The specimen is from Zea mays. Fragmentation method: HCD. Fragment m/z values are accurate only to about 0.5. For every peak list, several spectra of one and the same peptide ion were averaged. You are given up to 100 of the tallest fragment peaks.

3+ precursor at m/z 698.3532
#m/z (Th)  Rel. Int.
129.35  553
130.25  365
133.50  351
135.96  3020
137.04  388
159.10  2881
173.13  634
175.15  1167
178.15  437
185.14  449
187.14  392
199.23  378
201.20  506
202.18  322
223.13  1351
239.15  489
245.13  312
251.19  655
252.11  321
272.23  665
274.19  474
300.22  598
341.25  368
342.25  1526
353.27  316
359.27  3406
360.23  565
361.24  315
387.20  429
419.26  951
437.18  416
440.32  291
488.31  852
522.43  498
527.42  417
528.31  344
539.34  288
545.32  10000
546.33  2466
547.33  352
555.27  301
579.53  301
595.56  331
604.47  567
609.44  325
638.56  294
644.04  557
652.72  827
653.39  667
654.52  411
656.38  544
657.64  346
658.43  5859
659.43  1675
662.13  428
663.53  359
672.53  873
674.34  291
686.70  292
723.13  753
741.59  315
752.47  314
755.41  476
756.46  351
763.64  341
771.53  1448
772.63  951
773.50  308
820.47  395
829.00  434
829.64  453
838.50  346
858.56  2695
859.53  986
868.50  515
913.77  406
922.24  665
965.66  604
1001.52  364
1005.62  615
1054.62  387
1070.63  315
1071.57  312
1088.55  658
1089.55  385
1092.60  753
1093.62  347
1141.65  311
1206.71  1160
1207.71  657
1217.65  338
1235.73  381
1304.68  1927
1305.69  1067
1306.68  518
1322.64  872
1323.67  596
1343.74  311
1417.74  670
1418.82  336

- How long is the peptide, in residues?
  Peptide length = 18 residues.

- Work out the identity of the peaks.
  175.15 y1 +R | 359.27 y3 +PS | 488.31 y4 +E | 545.32 y5 +G | 658.43 y6 +L | 771.53 y7 +I | 858.56 y8 +S | 1005.62 y9 +F | 1092.60 y10 +S | 1206.71 y11 +N | 1343.74 y12 +H | 672.53 y12²⁺ | 829.00 y15²⁺ +LVT | 965.66 y17²⁺ +SW | 251.19 b2 +YS | 437.18 b3 +W | 1001.52 b8 | 1088.55 b9 +S | 1235.73 b10 +F | 1322.64 b11 +S | 341.25 y3-H2O | 342.25 y3-NH3 | 419.26 b3-H2O | 1217.65 b10-H2O | 1304.68 b11-H2O | 652.72 b11-H2O²⁺ | 1417.74 b12-H2O | 223.13 a2 | 135.96 imm. Y | 159.10 imm. W | 360.23 y3 M+1 | 546.33 y5 M+1 | 659.43 y6 M+1 | 859.53 y8 M+1 | 1089.55 b9 M+1 | 1093.62 y10 M+1 | 1207.71 y11 M+1 | 1305.69 b11-H2O M+1 | 1323.67 b11 M+1 | 1418.82 b12-H2O M+1

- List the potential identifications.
  YSWLVTHNSFSILGEPSR, 0.99

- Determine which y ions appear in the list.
  y1, y3, y4, y5, y6, y7, y8, y9, y10, y11, y12, y15 and y17.